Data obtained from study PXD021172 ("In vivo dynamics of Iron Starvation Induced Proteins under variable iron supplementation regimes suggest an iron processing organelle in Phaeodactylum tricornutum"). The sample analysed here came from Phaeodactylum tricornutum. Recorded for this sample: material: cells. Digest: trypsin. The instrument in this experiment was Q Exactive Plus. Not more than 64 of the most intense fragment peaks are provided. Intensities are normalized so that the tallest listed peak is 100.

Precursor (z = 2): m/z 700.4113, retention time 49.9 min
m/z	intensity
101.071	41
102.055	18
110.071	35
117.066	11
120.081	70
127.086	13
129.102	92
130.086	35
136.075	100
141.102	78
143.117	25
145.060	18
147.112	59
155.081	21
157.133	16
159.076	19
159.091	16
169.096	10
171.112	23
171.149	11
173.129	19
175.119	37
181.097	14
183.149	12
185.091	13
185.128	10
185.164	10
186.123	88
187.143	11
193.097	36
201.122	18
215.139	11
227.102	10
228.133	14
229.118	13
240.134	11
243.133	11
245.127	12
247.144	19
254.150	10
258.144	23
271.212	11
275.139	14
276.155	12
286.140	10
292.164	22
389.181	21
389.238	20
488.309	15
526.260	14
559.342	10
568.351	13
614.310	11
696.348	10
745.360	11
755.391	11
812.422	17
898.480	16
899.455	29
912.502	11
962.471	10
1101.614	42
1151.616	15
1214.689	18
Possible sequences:
1) [Carbamidomethyl]-KLSLDNLAVLEK, probability 0.65
2) K[Carbamidomethyl]LSLDNLAVLEK, probability 0.25
Positional isomers that this scan does not fully resolve.
Observed mass: 1398.808 Da
Matched peaks (first sequence):
147.112: y1+
276.155: y2+
389.238: y3+
488.309: y4+
559.342: y5+
1101.614: y10+
1214.689: y11+
186.123: b1+
912.502: b8+
129.102: y1-H2O+
130.086: y1-NH3+
258.144: y2-H2O+
271.212: a2+
102.055: imm(E)